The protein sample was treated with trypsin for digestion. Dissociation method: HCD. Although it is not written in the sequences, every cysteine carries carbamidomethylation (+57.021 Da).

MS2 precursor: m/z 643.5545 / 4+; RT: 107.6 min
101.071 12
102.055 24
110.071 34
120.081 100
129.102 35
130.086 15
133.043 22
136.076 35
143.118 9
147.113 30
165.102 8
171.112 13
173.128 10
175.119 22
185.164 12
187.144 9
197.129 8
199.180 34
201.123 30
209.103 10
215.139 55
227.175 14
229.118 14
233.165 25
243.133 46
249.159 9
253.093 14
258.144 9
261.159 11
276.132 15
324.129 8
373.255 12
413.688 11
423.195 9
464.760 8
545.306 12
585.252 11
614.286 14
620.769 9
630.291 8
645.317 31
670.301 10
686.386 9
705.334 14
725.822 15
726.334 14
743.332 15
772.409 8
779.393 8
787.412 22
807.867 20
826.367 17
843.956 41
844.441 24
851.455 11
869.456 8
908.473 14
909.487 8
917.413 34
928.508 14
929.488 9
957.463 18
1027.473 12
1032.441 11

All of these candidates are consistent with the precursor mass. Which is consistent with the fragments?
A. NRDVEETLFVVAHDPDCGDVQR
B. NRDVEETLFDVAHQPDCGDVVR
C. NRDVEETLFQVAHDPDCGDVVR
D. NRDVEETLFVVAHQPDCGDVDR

Final answer: C, NRDVEETLFQVAHDPDCGDVVR. Matched b and y fragment ions: 5 for A, 9 for B, 13 for C and 5 for D.

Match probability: 99%
Peak identities:
101.07	immonium Q
102.06	immonium E
110.07	immonium H
120.08	immonium F
133.04	immonium C(cam)
175.12	y1
324.13	int. AHD
373.26	y3
413.69	b7-H2O++
423.20	int. VAHD
545.31	y5
585.25	y10++
614.29	b5
620.77	y11++
670.30	y12++
705.33	y6
725.82	y13-NH3++
743.33	b6
807.87	y14++
826.37	b7-H2O
917.41	y8
957.46	b8
1032.44	y9